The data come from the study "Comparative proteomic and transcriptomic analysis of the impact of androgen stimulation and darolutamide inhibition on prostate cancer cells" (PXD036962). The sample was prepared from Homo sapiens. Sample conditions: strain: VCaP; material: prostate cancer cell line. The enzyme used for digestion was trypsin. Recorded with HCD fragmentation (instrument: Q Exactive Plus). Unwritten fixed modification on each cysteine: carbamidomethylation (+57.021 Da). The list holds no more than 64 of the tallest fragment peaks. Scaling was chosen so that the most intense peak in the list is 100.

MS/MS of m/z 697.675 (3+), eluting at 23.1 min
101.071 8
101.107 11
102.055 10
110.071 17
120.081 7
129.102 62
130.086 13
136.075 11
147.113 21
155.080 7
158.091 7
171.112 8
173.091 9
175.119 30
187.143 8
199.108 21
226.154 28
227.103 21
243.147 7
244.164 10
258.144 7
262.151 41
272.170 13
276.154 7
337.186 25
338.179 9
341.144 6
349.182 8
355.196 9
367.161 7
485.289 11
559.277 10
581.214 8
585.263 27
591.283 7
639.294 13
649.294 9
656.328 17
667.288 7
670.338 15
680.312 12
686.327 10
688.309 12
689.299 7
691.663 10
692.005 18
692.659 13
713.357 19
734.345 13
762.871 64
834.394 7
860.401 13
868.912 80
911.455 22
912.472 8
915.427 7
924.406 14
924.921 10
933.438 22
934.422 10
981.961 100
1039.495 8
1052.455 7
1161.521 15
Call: KPEPDAREEQPTGPPAESR, probability 0.99
Mods: none; Molecular formula: C87H139N27O33; Backbone bonds with an ion: 11 of 18; Protein match: OTU domain-containing protein 7B (OTUD7B, Q6GQQ9); Location: 666-684; Organism: Homo sapiens; Precursor neutral mass: 2090.003 Da; Order not shown by the fragments: P4-D5, A6-R7, E8-Q10, P11-T12, P15-E17
Interpreted peaks: 981.96 y18++ | 868.91 y16++ | 762.87 y14++ | 262.15 y2 | 175.12 y1 | 226.15 b2 | 337.19 b3-H2O | 911.46 y9 | 933.44 y17++ | 199.11 internal-PT | 227.10 internal-PE | 713.36 y7 | 692.01 p-NH3+++ | 656.33 y6 | 860.40 y16-NH3++ | 101.11 a1 | 102.06 imm. E | 691.66 p-H2O+++ | 559.28 y5 | 924.92 y17-NH3++ | 355.20 b3 | 649.29 y12++ | 101.07 imm. Q | 171.11 internal-PT-CO | 915.43 b17++ | 155.08 internal-GP | 158.09 y1-NH3